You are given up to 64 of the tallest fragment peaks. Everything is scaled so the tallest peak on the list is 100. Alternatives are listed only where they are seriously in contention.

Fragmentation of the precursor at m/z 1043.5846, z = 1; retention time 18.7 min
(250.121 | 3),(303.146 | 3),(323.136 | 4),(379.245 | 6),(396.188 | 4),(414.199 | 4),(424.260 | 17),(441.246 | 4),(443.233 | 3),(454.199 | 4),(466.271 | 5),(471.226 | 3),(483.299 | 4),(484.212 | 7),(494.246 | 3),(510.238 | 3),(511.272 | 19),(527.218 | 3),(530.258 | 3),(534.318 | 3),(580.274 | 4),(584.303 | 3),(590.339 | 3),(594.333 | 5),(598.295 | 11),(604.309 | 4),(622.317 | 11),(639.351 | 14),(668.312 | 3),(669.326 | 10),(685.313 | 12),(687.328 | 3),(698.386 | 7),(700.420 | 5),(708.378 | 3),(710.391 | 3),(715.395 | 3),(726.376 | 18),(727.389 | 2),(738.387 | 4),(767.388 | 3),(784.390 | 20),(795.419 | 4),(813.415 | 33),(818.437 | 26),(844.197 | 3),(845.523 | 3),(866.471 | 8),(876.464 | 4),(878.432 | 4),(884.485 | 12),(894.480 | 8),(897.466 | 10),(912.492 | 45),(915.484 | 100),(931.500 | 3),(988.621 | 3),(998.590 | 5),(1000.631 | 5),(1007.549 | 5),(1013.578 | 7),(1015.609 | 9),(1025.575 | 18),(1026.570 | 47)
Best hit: KPPTSQSSVL (confident)
Modifications: none
Formula: C45H78N12O16
Backbone bonds with an ion: 7 of 9
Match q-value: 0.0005
Protein: Ubiquitin-associated protein 2 (UBAP2, Q5T6F2)
Organism: Homo sapiens
Precursor neutral mass: 1042.577 Da
Stretches of unproven order: P3-T4, S5-Q6
Fragment ions:
| m/z | ion |
|---|---|
| 414.199 | internal PTSQ |
| 424.260 | b4 |
| 598.295 | internal PPTSQS |
| 622.317 | b6-NH3 |
| 639.351 | b6 |
| 698.386 | a7 |
| 708.378 | b7-H2O |
| 726.376 | b7 |
| 727.389 | b7 iso1 |
| 795.419 | b8-H2O |
| 813.415 | b8 |
| 818.437 | y8 |
| 884.485 | a9 |
| 894.480 | b9-H2O |
| 897.466 | y9-H2O |
| 912.492 | b9 |
| 915.484 | y9 |
| 1025.575 | precursor-H2O |
| 1026.570 | precursor-NH3 |

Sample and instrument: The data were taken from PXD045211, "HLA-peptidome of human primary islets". The sample is from Homo sapiens. Conditions of this sample: material: pancreatic islets; clinical group: non-diabetic donor; treatment: none (untreated); extract: HLA class I-bound peptides (W6/32 immunoprecipitation). No enzymatic digestion preceded the measurement of these peptides. For these measurements the instrument was timsTOF SCP.